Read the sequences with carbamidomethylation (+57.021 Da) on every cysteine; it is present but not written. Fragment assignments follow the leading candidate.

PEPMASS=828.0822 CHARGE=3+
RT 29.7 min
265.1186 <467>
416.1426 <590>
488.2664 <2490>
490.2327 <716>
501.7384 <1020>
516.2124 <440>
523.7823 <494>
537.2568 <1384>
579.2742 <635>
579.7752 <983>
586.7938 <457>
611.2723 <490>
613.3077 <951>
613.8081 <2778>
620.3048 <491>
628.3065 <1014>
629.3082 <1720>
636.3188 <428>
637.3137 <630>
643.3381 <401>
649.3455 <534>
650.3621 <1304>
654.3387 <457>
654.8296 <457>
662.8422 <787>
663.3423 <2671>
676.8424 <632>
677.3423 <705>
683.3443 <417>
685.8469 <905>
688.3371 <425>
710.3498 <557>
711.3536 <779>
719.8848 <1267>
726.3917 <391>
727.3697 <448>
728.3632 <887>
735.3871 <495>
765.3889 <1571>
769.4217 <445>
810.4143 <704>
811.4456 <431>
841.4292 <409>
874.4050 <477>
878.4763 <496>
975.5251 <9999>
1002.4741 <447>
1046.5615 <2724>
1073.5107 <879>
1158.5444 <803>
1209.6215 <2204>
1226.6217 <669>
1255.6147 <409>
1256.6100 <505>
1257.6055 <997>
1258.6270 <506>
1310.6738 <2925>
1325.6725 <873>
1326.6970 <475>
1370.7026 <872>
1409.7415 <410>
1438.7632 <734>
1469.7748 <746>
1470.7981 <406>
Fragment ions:
265.1186	TY internal
488.2664	y8++
490.2327	b4
501.7384	b8++
523.7823	y9++
537.2568	b9++
586.7938	b10++
628.3065	b11-H2O++
637.3137	b11++
650.3621	y5
688.3371	b6
765.3889	y6
874.4050	b7
878.4763	y7
975.5251	y8
1002.4741	b8
1046.5615	y9
1073.5107	b9
1209.6215	y10
1255.6147	b11-H2O
1256.6100	b11-H2O isotope
1310.6738	y11
1409.7415	y12
Possible peptides:
  TMKEPTWQAVTYAPIDYQAIR (99%)
PTMs: none; Formula: C113H172N28O33S; Backbone bonds with an ion: 12 of 20; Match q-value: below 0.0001; From protein: FeS assembly protein SufB (sufB, Q1DD60); Observed mass: 2481.225 Da; Order not fixed by the main ion series: T1-E4, P5-T6, Y17-R21

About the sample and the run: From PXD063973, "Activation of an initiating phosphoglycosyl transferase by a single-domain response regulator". Organism(s): Myxococcus xanthus DK 1622. Experimental condition: strain: DK1622 background; material: cells. Peptides were generated by digestion with trypsin. The instrument was Orbitrap Exploris 480, and the fragmentation method was HCD.